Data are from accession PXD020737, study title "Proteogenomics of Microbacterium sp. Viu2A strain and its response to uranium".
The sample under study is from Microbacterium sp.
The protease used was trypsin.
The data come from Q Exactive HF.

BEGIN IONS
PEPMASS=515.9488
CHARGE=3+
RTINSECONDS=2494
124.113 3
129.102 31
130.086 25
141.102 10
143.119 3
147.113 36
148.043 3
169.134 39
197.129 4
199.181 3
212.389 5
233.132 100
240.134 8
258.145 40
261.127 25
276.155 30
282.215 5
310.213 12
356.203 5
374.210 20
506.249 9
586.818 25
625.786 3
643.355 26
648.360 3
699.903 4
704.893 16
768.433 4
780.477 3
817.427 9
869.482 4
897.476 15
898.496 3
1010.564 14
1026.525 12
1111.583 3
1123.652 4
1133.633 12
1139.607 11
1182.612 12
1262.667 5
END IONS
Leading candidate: M(+15.99)LIAQRPTLTEEK (confidence 0.99)
Modified residues: oxidation on M1; Mass error: +0.9 ppm; Matched intensity: 66%; Backbone bonds with an ion: 7 of 12; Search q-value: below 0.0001; Neutral mass: 1544.825 Da
Peak identities: [(147.113, "y1"), (276.155, "y2"), (506.249, "y4"), (817.427, "y7"), (586.818, "y10^2+"), (643.355, "y11^2+"), (699.903, "y12^2+"), (261.127, "b2"), (374.210, "b3"), (129.102, "y1-H2O"), (130.086, "y1-NH3"), (258.145, "y2-H2O"), (197.129, "b2-CH4SO"), (310.213, "b3-CH4SO"), (356.203, "b3-H2O"), (233.132, "a2")]